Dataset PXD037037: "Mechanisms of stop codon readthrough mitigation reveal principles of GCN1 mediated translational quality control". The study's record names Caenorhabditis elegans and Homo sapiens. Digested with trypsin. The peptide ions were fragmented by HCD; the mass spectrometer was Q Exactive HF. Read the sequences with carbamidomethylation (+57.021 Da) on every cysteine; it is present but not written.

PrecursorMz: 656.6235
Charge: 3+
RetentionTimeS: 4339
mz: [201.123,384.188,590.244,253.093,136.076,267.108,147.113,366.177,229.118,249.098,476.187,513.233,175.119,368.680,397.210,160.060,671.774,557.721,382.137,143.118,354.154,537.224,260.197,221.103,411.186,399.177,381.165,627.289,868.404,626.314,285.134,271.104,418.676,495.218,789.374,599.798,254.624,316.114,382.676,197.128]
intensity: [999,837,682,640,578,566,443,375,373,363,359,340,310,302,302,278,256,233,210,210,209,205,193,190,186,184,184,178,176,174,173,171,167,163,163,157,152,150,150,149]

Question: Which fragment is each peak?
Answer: 201.123: a2, 384.188: y3, 590.244: b10++, 253.093: int(HD), 136.076: Y immonium, 267.108: int(EH), 366.177: b3, 229.118: b2, 249.098: int(EH-H2O), 513.233: y4, 671.774: b11++, 382.137: int(EHD), 411.186: b7++, 399.177: int(HFN), 627.289: b5, 626.314: y5, 285.134: int(HF), 495.218: y4-H2O, 789.374: y6, 382.676: b6++

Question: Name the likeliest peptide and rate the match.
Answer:
1. VEHFNHGNEDYLEHDI	near certain

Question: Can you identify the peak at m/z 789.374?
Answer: m/z 789.374: y6, the last 6 residues (YLEHDI), charge 1+.